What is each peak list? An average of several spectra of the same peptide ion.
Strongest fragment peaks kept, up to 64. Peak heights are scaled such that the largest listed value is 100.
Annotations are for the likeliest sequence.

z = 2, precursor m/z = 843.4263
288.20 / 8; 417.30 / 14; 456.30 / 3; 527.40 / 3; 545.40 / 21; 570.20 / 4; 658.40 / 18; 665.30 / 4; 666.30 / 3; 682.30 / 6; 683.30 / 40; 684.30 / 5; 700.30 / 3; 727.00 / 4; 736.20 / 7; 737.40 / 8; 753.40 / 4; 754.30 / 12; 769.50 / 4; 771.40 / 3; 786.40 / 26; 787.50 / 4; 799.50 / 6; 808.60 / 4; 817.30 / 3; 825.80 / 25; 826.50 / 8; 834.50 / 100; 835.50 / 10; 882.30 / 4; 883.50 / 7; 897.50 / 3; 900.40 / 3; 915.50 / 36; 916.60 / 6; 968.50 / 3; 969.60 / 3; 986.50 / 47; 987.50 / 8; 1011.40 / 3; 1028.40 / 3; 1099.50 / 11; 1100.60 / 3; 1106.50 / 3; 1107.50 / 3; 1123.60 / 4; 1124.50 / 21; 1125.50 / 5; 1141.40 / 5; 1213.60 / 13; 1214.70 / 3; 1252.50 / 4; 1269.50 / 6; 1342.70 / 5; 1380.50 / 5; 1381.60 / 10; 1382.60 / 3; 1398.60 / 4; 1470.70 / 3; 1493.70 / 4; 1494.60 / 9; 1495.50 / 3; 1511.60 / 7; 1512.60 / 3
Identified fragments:
* 288.20 = y(2)
* 417.30 = y(3)
* 545.40 = y(4)
* 658.40 = y(5)
* 786.40 = y(6)
* 915.50 = y(7)
* 986.50 = y(8)
* 1099.50 = y(9)
* 1213.60 = y(10)
* 1342.70 = y(11)
* 1470.70 = y(12)
* 700.30 = b(6)
* 771.40 = b(7)
* 900.40 = b(8)
* 1028.40 = b(9)
* 1141.40 = b(10)
* 1269.50 = b(11)
* 1398.60 = b(12)
* 1511.60 = b(13)
* 897.50 = y(7)-H2O
* 968.50 = y(8)-H2O
* 570.20 = b(5)-NH3
* 682.30 = b(6)-H2O
* 683.30 = b(6)-NH3
* 753.40 = b(7)-H2O
* 754.30 = b(7)-NH3
* 882.30 = b(8)-H2O
* 883.50 = b(8)-NH3
* 1011.40 = b(9)-NH3
* 1123.60 = b(10)-H2O
* 1124.50 = b(10)-NH3
* 1252.50 = b(11)-NH3
* 1381.60 = b(12)-NH3
* 1493.70 = b(13)-H2O
* 1494.60 = b(13)-NH3
* 834.50 = precursor-H2O^2
* 684.30 = b(6)-NH3 13C
* 787.50 = y(6) 13C
* 916.60 = y(7) 13C
* 987.50 = y(8) 13C
* 1100.60 = y(9) 13C
* 1125.50 = b(10)-NH3 13C
* 1214.70 = y(10) 13C
* 1382.60 = b(12)-NH3 13C
* 1495.50 = b(13)-NH3 13C
* 1512.60 = b(13) 13C
Ranking:
1. QSQENLAEQLQELR [99%]
Modified residues: none; Bonds covered: 12 of 13; Protein: Large ribosomal subunit protein uL29 (rpl35, O74904); Organism: Schizosaccharomyces pombe

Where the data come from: Taxonomy: Schizosaccharomyces pombe. The fragments were produced by CID. Fragment tolerance: 0.5 m/z.